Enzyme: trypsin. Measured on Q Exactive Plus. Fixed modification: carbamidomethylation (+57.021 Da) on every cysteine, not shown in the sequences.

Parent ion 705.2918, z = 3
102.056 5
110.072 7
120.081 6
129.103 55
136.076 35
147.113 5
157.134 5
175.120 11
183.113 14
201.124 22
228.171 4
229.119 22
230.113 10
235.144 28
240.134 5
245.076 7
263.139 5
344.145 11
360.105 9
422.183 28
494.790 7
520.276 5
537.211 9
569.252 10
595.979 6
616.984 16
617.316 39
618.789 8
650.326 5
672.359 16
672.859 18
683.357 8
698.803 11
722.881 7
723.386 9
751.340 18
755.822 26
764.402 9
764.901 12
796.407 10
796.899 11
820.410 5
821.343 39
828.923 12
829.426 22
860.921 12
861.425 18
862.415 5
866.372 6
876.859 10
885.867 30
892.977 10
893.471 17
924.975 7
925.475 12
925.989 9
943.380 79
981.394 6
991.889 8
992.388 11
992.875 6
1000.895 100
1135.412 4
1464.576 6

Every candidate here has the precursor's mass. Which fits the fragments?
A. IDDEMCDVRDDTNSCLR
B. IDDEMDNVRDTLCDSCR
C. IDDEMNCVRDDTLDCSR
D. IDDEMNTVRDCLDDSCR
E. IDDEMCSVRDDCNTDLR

Candidate C.

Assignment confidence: 0.99
Labelled peaks: 102.06 Imm-E; 175.12 y1+; 201.12 a2+; 229.12 b2+; 245.08 int DE; 344.15 b3+; 360.11 int DDE; 422.18 y3+; 537.21 y4+; 569.25 y9++; 618.79 y10++; 698.80 y11++; 751.34 y6+; 755.82 y12++; 821.34 y13++; 866.37 y7+; 876.86 y14-H2O++; 885.87 y14++; 943.38 y15++; 981.39 y8+; 991.89 y16-H2O++; 992.39 y16-NH3++; 1000.90 y16++; 1464.58 b12+